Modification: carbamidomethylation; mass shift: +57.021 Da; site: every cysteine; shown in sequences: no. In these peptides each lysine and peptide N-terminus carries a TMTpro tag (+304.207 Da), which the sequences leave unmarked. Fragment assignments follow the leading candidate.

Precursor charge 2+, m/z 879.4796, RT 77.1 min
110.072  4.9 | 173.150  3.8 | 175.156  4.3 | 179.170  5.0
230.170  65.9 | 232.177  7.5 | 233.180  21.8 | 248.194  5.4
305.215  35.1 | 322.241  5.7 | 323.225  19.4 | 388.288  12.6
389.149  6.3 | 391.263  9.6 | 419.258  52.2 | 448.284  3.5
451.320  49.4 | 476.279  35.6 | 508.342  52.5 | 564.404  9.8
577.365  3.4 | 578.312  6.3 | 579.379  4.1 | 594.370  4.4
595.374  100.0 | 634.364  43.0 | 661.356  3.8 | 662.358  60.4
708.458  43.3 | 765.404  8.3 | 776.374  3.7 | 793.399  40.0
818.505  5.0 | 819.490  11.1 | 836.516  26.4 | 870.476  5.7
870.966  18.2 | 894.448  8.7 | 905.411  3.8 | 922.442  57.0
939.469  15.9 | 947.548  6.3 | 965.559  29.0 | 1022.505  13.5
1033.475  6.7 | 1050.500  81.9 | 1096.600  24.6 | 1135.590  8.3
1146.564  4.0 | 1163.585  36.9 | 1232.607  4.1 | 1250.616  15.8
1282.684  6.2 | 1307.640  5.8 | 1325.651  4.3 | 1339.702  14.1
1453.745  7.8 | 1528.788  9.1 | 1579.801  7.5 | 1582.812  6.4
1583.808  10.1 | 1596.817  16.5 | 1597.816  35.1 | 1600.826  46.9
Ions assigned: 305.215 is cleaved tag, 389.149 is int(MEQ), 391.263 is a1, 419.258 is b1, 448.284 is a2, 451.320 is y1, 476.279 is b2, 508.342 is y2, 577.365 is y3-H2O, 595.374 is y3, 634.364 is a3, 662.358 is b3, 708.458 is y4, 765.404 is a4, 776.374 is b4-NH3, 793.399 is b4, 818.505 is y5-H2O, 819.490 is y5-NH3, 836.516 is y5, 870.476 is precursor-H2O 2+, 870.966 is precursor-NH3 2+, 894.448 is a5, 905.411 is b5-NH3, 922.442 is b5, 947.548 is y6-H2O, 965.559 is y6, 1022.505 is a6, 1033.475 is b6-NH3, 1050.500 is b6, 1096.600 is y7, 1135.590 is a7, 1146.564 is b7-NH3, 1163.585 is b7, 1232.607 is b8-H2O, 1250.616 is b8, 1282.684 is y8, 1307.640 is b9, 1339.702 is y9
ID: NGWMEQISGK
Conf.: near certain
Next best: none close
Share of listed intensity explained: 73%

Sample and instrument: The protease used was trypsin. Fragmentation by HCD.